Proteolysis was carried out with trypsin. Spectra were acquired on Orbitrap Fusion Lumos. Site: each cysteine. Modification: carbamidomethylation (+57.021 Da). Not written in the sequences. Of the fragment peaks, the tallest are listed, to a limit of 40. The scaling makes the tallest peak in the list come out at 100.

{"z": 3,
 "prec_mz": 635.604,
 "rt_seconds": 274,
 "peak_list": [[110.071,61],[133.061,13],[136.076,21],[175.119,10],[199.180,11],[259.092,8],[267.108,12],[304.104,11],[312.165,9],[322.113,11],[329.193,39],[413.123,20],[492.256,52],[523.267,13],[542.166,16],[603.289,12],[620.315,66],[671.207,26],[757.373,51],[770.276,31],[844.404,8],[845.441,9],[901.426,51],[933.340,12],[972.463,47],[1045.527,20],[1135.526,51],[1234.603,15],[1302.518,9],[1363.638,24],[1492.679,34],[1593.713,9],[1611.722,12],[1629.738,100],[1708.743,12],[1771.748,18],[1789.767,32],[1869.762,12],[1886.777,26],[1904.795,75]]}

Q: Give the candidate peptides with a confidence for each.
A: DCHEEVYAGSHQYPGR
Estimated probability: 99%

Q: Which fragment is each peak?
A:
110.07: H immonium
136.08: Y immonium
175.12: y1
259.09: int. EE
267.11: int. HE
312.17: y3-NH3
329.19: y3
413.12: b3
492.26: y4
542.17: b4
603.29: y5-NH3
620.32: y5
671.21: b5
757.37: y6
770.28: b6
844.40: y7
901.43: y8
933.34: b7
972.46: y9
1135.53: y10
1234.60: y11
1363.64: y12
1492.68: y13
1611.72: y14-H2O
1629.74: y14
1771.75: y15-H2O
1789.77: y15
1904.80: precursor

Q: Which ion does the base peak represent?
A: m/z 1629.738 is labelled y14, which refers to the last 14 residues (HEEVYAGSHQYPGR), charge 1+.

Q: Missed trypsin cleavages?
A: None were missed.